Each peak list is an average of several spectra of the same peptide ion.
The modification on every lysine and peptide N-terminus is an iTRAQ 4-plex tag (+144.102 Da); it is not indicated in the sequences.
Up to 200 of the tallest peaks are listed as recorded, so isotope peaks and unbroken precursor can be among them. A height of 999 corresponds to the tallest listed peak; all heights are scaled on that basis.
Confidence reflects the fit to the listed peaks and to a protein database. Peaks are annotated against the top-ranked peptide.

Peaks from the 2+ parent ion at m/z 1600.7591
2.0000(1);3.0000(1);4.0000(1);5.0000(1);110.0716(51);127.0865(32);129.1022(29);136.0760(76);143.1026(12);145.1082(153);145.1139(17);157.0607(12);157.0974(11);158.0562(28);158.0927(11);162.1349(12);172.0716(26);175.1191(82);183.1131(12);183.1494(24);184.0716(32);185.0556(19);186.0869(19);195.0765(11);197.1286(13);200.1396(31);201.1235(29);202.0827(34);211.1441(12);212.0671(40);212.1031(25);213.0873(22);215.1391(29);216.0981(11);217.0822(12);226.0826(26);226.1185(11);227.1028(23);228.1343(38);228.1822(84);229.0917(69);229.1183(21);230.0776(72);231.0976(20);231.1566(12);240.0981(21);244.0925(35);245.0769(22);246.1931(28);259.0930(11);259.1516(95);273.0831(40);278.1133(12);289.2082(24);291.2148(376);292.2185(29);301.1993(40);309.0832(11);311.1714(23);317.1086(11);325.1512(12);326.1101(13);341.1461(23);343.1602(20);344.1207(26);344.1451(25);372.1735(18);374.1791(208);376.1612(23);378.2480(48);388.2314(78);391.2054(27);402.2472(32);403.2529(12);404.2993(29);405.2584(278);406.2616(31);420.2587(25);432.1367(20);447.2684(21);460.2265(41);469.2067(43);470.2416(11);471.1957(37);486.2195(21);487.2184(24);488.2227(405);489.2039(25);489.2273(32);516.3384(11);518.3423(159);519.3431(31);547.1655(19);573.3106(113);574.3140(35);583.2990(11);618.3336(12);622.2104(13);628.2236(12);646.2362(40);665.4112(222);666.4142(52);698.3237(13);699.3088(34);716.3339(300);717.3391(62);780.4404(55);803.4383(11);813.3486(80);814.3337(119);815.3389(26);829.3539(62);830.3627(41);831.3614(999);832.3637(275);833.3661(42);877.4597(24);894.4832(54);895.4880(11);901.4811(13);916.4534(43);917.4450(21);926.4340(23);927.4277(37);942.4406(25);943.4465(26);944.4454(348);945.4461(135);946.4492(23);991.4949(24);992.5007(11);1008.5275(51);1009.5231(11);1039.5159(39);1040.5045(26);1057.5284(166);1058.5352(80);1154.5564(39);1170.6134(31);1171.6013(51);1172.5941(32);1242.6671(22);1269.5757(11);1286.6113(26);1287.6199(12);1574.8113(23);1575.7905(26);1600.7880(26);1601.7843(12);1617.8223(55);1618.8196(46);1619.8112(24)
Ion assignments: y1 (291.2148) | y2 (405.2584) | y3 (518.3423) | y4 (665.4112) | y5 (780.4404) | y6 (894.4832) | y7 (1008.5275) | y9 (1286.6113) | b1 (259.1516) | b2 (374.1791) | b3 (488.2227) | b5 (716.3339) | b6 (831.3614) | b7 (944.4454) | b8 (1057.5284) | b9 (1170.6134) | y2-17 (388.2314) | y6-17 (877.4597) | y7-17 (991.4949) | y8-17 (1154.5564) | b3-17 (471.1957) | b4-18 (583.2990) | b5-18 (698.3237) | b5-17 (699.3088) | b6-18 (813.3486) | b6-17 (814.3337) | b7-18 (926.4340) | b8-18 (1039.5159) | b8-17 (1040.5045) | a1 (231.1566) | a3 (460.2265) | a7 (916.4534) | SN-18 internal (184.0716) | NI-28 internal (200.1396) | ID-28 internal (201.1235) | SN internal (202.0827) | NI internal (228.1343) | NN internal (229.0917) | ID internal (229.1183) | DN internal (230.0776) | YN internal (278.1133) | DSN internal (317.1086) | DNI internal (343.1602) | NND internal (344.1207) | IDD internal (344.1451) | DDSN internal (432.1367) | Y immonium (136.0760) | whole tag (145.1082) | y1 iso1 (292.2185) | y2 iso1 (406.2616) | b3 iso1 (489.2273) | y3 iso1 (519.3431) | y4 iso1 (666.4142) | b5 iso1 (717.3391) | b6-17 iso1 (815.3389) | b6 iso1 (832.3637) | b6 iso2 (833.3661) | y6 iso1 (895.4880) | a7 iso1 (917.4450) | b7 iso1 (945.4461) | b7 iso2 (946.4492) | y7-17 iso1 (992.5007) | y7 iso1 (1009.5231) | b8 iso1 (1058.5352) | y9 iso1 (1287.6199)
Call: NDNIDDILIVDDSNDVDYNNDFLNK
Confidence in the match: 0.99
Close rivals: none
Modified residues: only the fixed ones; Formula: C131[13C]6H210N34[15N]2O52; Bond coverage: 16 of 24; Order taken from the database: I4-D5, V10-V16, D17-Y18

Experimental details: The sample is from Plasmodium falciparum. Fragmentation method: HCD.